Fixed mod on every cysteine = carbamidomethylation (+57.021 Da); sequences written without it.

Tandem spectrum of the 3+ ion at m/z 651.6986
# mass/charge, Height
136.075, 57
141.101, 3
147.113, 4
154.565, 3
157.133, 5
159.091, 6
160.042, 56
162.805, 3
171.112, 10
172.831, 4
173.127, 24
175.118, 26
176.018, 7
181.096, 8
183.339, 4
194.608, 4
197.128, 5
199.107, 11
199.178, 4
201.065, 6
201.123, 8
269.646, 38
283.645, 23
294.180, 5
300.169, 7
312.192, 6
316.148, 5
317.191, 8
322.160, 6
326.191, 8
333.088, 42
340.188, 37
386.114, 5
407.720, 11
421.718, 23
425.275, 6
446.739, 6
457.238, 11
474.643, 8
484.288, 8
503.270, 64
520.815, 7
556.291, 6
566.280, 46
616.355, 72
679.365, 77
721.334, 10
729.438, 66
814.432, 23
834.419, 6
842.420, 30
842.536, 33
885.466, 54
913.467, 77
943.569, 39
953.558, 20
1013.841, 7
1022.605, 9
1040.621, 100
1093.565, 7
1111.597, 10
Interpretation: (fo)-RHPFLYAPTILLWAAR (85%)
Calculated monoisotopic mass: 1952.0785 Da; Error: -2.3 ppm; Cleavages seen: 12 of 15; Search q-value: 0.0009; Protein: Alpha-fetoprotein (AFP, P02771); Observed mass: 1952.074 Da
Explained peaks:
- 175.118: y(1) +R
- 317.191: y(3) +AA
- 503.270: y(4) +W
- 616.355: y(5) +L
- 729.438: y(6) +L
- 842.536: y(7) +I
- 943.569: y(8) +T
- 1040.621: y(9) +P
- 520.815: y(9) 2+
- 322.160: b(2) +(fo)-RH
- 566.280: b(4) +PF
- 283.645: b(4) 2+
- 679.365: b(5) +L
- 340.188: b(5) 2+
- 842.420: b(6) +Y
- 421.718: b(6) 2+
- 913.467: b(7) +A
- 457.238: b(7) 2+
- 556.291: b(9) 2+ +PT
- 300.169: y(3)-NH3
- 1022.605: y(9)-H2O
- 1093.565: b(9)-H2O
- 814.432: a(6)
- 885.466: a(7)
- 171.112: int. PT-CO
- 181.096: int. PT-H2O
- 199.107: int. PT
- 294.180: int. PTI-H2O
- 312.192: int. PTI
- 425.275: int. PTIL
- 484.288: int. LLWA
- 136.075: imm Y
- 159.091: imm W

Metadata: Sampled organism(s): Homo sapiens. The sample: material: urine; time: within 72 hours of birth; extract: MStern Blotting tryptic digest. The digest was prepared with trypsin. The instrument in this experiment was Q Exactive; ions were fragmented by HCD.